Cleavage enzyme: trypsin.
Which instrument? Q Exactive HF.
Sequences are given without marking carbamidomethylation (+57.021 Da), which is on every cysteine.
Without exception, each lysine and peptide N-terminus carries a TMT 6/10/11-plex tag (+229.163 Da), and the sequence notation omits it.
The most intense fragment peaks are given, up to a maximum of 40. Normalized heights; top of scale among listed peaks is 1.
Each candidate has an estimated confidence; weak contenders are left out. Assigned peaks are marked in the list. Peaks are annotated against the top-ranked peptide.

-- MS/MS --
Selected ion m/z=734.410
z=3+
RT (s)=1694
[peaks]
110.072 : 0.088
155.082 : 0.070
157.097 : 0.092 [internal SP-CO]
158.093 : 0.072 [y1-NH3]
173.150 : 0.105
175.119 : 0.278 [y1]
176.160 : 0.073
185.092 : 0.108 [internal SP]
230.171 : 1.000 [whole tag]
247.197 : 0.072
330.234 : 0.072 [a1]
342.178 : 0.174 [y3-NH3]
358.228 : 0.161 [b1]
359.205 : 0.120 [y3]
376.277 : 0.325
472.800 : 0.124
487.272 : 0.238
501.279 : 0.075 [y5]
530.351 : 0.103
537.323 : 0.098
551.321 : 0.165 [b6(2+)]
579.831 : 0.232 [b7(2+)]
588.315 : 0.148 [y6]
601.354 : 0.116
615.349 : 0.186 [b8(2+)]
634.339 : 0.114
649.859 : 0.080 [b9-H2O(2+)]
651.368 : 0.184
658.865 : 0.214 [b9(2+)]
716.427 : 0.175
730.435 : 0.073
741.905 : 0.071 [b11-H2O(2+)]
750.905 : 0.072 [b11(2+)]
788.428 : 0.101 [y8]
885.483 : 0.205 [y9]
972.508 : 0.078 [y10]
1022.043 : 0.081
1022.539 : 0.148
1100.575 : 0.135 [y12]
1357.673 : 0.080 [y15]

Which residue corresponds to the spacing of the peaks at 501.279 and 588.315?
Observed 87.036, residue mass 87.032, matched to serine (S).

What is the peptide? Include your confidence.
QKEGAEGASPSLSAAPSR (probable)